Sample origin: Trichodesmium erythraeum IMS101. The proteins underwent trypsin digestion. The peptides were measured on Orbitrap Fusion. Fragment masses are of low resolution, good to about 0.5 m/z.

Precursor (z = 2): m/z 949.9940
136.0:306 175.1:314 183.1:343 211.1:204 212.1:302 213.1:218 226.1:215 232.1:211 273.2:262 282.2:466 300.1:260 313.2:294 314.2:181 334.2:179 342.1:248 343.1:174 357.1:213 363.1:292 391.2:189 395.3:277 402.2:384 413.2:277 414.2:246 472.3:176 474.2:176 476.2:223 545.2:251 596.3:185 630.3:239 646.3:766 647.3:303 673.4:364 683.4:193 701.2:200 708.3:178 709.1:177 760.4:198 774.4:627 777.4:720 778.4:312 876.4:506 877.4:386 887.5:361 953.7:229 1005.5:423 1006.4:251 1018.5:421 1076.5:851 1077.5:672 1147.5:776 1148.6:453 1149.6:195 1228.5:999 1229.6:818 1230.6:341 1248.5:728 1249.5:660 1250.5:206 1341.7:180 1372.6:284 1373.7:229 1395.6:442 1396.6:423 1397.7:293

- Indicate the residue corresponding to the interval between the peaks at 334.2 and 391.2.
  Measured gap 57.0 versus residue mass 57.0: a match to glycine (G).

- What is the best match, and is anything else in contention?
  * GIYGLFTAAEVMPQFVR (confidence 0.99)

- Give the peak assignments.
  175.1: y1, 646.3: y5, 777.4: y6, 876.4: y7, 1005.5: y8, 1076.5: y9, 1147.5: y10, 1248.5: y11, 1395.6: y12, 334.2: b3, 391.2: b4, 760.4: y6-NH3, 363.1: a4, 476.2: a5, 136.0: imm(Y), 647.3: y5 isotope, 778.4: y6 isotope, 1006.4: y8 isotope, 1077.5: y9 isotope, 1148.6: y10 isotope, 1249.5: y11 isotope, 1396.6: y12 isotope